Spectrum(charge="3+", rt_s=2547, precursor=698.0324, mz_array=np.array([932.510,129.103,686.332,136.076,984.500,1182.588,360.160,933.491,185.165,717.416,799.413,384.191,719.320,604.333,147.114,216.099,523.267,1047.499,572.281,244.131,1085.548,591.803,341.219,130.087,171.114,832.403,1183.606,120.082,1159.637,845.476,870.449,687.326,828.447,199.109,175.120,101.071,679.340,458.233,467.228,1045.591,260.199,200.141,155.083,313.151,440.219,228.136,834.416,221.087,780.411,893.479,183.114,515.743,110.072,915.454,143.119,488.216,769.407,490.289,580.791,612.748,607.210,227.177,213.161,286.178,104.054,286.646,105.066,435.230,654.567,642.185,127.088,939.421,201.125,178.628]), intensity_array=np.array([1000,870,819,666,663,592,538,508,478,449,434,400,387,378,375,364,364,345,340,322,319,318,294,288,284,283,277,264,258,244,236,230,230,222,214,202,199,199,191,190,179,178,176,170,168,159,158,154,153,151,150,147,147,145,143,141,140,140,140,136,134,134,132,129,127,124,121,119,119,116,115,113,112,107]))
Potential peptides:
1. KSNQNM(ox)LTNLSQLNETLK	99%
Mods: oxidation on M6
Precursor error: +5.9 ppm
Intensity explained: 42%
Bond coverage: 13 of 17
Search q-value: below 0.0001
Annotation:
101.071 immonium Q
104.054 immonium M
129.103 y1-H2O
130.087 y1-NH3
147.114 y1
199.109 b2-NH3
260.199 y2
286.646 b5++
313.151 b3-NH3
360.160 b6++
458.233 b4
467.228 b8++
490.289 y4
515.743 b9-NH3++
572.281 b5
580.791 b10++
604.333 y5
679.340 b12-H2O++
717.416 y6
719.320 b6
828.447 y7-NH3
832.403 b7
845.476 y7
932.510 y8
1045.591 y9
1047.499 b9
1159.637 y10
1183.606 b11-CH4SO

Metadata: In terms of species, the sample is from Saccharomyces cerevisiae. The digest was prepared with trypsin. The technique used to fragment the peptides was HCD.